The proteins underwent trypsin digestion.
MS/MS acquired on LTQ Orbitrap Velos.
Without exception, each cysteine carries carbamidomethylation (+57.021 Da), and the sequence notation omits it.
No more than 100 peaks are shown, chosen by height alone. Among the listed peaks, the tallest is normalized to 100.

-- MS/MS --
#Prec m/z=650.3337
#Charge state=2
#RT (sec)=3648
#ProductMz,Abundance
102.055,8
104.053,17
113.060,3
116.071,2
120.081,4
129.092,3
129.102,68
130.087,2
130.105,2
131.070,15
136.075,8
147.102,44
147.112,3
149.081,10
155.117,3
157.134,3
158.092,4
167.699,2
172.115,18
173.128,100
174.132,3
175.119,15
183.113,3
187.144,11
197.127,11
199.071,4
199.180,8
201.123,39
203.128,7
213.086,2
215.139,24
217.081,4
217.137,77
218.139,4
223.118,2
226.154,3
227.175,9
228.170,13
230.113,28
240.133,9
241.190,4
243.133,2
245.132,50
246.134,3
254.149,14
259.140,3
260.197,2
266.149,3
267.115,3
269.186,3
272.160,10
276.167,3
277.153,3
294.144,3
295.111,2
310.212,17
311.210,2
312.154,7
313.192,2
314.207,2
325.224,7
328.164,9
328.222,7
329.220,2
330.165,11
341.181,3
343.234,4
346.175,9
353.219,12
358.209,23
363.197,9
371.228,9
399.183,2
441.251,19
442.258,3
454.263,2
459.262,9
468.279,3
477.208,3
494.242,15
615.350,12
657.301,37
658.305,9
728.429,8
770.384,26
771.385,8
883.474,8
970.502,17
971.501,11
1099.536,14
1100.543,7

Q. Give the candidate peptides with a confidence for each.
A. SLESLIYMSTR
Est. probability: 0.99

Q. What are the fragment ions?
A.
| m/z | ion |
|---|---|
| 102.055 | Imm-E |
| 104.053 | Imm-M |
| 136.075 | Imm-Y |
| 158.092 | y1-17 |
| 173.128 | a2 |
| 174.132 | a2+i |
| 175.119 | y1 |
| 183.113 | b2-18 |
| 201.123 | b2 |
| 259.140 | y2-17 |
| 276.167 | y2 |
| 312.154 | b3-18 |
| 314.207 | int. SLI |
| 330.165 | b3 |
| 346.175 | y3-17 |
| 363.197 | y3 |
| 399.183 | b4-18 |
| 477.208 | y4-17 |
| 494.242 | y4 |
| 657.301 | y5 |
| 658.305 | y5+i |
| 770.384 | y6 |
| 771.385 | y6+i |
| 883.474 | y7 |
| 970.502 | y8 |
| 971.501 | y8+i |
| 1099.536 | y9 |
| 1100.543 | y9+i |

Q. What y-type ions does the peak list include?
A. y1, y2, y3, y4, y5, y6, y7, y8 and y9.

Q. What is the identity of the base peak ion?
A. The peak at m/z 173.128 comes from a2, that is, the first 2 residues (SL), charge 1+, minus CO.

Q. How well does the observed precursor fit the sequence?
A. We calculate m/z 650.3343, so the error is -0.9 ppm.

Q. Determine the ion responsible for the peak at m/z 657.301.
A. Peak at m/z 657.301, assigned y5: the last 5 residues (YMSTR), charge 1+.